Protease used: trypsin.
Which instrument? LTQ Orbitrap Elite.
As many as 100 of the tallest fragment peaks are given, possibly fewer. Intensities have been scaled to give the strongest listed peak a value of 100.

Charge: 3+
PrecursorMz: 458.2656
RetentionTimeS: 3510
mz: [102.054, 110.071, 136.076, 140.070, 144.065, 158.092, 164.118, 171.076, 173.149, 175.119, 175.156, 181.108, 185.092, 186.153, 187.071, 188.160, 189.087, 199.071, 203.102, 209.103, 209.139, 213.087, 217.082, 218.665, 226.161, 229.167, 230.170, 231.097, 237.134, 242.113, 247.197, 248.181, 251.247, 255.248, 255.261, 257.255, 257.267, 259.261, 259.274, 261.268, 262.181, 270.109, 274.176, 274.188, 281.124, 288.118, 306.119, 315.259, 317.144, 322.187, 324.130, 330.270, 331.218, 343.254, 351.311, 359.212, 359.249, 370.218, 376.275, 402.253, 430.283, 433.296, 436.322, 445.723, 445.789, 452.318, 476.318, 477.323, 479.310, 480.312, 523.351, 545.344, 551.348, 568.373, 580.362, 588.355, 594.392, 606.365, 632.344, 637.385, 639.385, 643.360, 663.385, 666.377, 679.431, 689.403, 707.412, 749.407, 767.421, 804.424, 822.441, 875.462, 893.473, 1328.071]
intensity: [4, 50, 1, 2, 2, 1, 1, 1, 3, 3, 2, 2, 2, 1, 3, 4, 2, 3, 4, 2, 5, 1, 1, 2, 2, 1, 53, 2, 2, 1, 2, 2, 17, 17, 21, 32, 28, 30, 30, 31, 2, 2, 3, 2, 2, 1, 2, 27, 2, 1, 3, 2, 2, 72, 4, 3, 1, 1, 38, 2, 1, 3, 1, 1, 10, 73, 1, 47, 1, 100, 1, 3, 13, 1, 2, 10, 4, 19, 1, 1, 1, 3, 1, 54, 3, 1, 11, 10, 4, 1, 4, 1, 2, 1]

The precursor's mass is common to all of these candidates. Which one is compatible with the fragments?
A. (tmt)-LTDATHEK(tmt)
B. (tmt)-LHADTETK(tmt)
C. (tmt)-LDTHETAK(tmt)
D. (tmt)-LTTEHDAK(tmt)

B
The counts of b and y ions that match are 2 for A, 11 for B, 2 for C and 3 for D.

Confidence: 99%
Peak identities:
102.054	E immonium
110.071	H immonium
181.108	internal-HA-28
187.071	internal-AD
189.087	internal-DT-28
199.071	internal-DT-18
203.102	internal-TE-28
209.103	internal-HA
213.087	internal-TE-18
217.082	internal-DT
230.170	whole tag
231.097	internal-TE
270.109	internal-ADT-18
288.118	internal-ADT
315.259	a1
324.130	internal-HAD
343.254	b1
359.249	y1-17
376.275	y1
452.318	a2
477.323	y2
480.312	b2
523.351	a3
551.348	b3
588.355	y3-18
606.365	y3
666.377	b4
689.403	y4-18
707.412	y4
749.407	b5-18
767.421	b5
804.424	y5-18
822.441	y5
875.462	y6-18
893.473	y6